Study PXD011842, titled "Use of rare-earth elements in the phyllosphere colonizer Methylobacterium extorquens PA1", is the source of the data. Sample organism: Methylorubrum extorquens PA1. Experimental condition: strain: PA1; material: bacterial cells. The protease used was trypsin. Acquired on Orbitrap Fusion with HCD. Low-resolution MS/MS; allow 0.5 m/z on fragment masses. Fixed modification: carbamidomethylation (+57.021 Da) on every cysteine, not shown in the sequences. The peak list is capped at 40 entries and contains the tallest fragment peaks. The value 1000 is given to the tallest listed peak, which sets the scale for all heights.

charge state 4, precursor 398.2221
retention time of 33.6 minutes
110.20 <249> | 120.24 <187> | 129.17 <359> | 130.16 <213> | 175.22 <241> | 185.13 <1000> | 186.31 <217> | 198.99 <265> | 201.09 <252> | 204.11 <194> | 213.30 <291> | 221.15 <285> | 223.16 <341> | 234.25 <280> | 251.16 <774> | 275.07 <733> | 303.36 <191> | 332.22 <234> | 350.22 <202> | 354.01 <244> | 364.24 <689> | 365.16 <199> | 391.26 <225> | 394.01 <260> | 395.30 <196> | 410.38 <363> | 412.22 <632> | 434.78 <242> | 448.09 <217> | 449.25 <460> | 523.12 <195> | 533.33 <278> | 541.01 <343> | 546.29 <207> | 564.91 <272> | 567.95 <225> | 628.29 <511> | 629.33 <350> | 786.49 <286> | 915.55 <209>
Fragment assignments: y2 (204.11) | y3 (275.07) | y4 (412.22) | y5 (541.01) | y6 (628.29) | y9 (915.55) | b2 (213.30) | y1-H2O (129.17) | a2 (185.13) | y8 or b7-H2O (786.49) | imm(H) (110.20)
Sequence: VLLHLVEGTSEHAGK
Certainty: 99%
Elemental formula: C70H116N20O22
Monoisotopic mass: 1588.8573 Da
Explained intensity: 37%
Bonds covered: 7 of 14
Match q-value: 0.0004